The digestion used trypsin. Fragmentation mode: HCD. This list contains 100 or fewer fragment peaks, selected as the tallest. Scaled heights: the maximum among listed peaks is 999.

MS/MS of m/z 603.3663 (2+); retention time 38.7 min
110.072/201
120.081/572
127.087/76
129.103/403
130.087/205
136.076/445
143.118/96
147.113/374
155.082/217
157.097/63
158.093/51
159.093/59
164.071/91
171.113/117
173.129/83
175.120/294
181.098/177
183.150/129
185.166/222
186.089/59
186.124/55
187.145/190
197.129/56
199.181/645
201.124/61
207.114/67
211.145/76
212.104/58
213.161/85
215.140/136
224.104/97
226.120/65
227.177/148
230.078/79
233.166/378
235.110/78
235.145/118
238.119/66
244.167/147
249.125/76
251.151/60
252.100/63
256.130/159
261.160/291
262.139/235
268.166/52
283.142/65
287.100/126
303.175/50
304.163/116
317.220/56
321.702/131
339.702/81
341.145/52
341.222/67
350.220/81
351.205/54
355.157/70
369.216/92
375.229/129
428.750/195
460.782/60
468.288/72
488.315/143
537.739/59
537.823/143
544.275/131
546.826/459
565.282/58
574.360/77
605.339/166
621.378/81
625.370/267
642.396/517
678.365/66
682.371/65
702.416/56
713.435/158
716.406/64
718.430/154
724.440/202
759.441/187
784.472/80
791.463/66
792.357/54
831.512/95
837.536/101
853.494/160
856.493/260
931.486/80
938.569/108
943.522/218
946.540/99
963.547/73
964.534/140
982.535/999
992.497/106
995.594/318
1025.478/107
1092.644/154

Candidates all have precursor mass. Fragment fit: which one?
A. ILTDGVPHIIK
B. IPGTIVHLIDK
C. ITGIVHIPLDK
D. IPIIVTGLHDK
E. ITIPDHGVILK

Best fit: B
For the b and y ions, the match counts are 5 for A, 15 for B, 8 for C, 6 for D and 5 for E.

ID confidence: 0.99
Interpreted peaks: 546.83 (y10^2), 129.10 (y1-H2O), 147.11 (y1), 995.59 (y9), 625.37 (y5), 262.14 (y2), 130.09 (y1-NH3), 724.44 (y6), 110.07 (imm H), 605.34 (internal PGTIVH), 256.13 (internal PGT), 1092.64 (y10), 718.43 (b7), 537.82 (y10-H2O^2), 488.32 (y4), 375.23 (y3), 183.15 (a2), 938.57 (y8), 831.51 (b8), 369.22 (b4), 350.22 (internal IVH), 211.15 (b2), 341.22 (a4), 238.12 (internal PGT-H2O), 460.78 (y8-H2O^2), 351.21 (b4-H2O), 268.17 (b3)
Likely co-fragmented peptide: IFSPGQSGIGLK [z=2] - 261.16 (b2), 317.22 (y3), 574.36 (y6), 702.42 (y7), 759.44 (y8), 856.49 (y9), 943.52 (y10)